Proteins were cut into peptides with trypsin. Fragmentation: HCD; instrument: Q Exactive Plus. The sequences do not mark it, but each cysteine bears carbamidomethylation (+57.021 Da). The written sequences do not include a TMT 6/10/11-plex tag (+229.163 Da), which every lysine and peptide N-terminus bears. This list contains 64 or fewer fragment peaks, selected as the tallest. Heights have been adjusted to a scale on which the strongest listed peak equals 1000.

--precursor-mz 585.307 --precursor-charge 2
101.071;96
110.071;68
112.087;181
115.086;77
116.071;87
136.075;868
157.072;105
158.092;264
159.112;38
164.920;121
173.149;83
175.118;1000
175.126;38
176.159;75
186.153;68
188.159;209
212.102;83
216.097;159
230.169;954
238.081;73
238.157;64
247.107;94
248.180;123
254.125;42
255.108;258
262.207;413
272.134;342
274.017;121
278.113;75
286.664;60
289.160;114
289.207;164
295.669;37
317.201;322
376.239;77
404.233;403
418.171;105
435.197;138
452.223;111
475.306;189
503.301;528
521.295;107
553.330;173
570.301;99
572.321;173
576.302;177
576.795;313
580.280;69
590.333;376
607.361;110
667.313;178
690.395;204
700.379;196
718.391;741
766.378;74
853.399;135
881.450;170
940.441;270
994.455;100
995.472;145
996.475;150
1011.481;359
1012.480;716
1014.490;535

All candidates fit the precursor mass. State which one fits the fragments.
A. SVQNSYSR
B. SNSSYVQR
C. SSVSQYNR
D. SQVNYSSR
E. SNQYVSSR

C
b and y ions matched to peaks: 2 for A, 2 for B, 12 for C, 2 for D and 2 for E.

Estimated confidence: very high, 99%
Annotation: 175.118 (y1 +R), 289.160 (y2 +N), 452.223 (y3 +Y), 580.280 (y4 +Q), 667.313 (y5 +S), 766.378 (y6 +V), 317.201 (b1 +S), 404.233 (b2 +S), 503.301 (b3 +V), 590.333 (b4 +S), 718.391 (b5 +Q), 881.450 (b6 +Y), 158.092 (y1-17), 272.134 (y2-17), 435.197 (y3-17), 572.321 (b4-18), 700.379 (b5-18), 289.207 (a1), 376.239 (a2), 475.306 (a3), 690.395 (a5), 576.302 (parent-18^2), 576.795 (parent-17^2), 216.097 (internal-SQ), 278.113 (internal-YN), 101.071 (immonium Q), 112.087 (immonium R-17), 136.075 (immonium Y), 230.169 (tag ion)